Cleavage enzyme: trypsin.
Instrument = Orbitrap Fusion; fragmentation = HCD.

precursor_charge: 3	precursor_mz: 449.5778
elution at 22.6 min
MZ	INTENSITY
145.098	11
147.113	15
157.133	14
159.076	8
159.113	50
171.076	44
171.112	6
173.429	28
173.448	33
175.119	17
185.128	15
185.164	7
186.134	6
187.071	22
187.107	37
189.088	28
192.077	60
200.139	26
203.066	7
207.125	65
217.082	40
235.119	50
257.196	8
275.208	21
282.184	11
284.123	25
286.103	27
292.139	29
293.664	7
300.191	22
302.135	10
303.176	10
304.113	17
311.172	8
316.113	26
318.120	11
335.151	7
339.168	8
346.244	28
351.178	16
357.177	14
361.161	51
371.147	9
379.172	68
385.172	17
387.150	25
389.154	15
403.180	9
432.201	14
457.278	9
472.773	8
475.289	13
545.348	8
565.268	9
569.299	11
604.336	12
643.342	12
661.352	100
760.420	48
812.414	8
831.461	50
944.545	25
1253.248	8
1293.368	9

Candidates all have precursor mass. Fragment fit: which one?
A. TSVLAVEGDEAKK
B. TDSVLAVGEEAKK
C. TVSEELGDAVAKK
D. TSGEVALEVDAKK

Choose B, TDSVLAVGEEAKK. Ion matches (b and y): 5 for A, 13 for B, 3 for C and 4 for D.

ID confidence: 99%
Peak identities:
- y1, 147.11
- a2, 189.09
- b2, 217.08
- y2-H2O, 257.20
- y2, 275.21
- int SVL-H2O, 282.18
- int DSV-H2O, 284.12
- b3-H2O, 286.10
- y5-H2O++, 293.66
- int SVL, 300.19
- int DSV, 302.14
- b3, 304.11
- int GEE, 316.11
- y3, 346.24
- int AVGE, 357.18
- b4-H2O, 385.17
- int GEEA, 387.15
- b4, 403.18
- y4-H2O, 457.28
- y9++, 472.77
- y4, 475.29
- b6-H2O, 569.30
- y5, 604.34
- y6-H2O, 643.34
- y6, 661.35
- y7, 760.42
- y8, 831.46
- y9, 944.55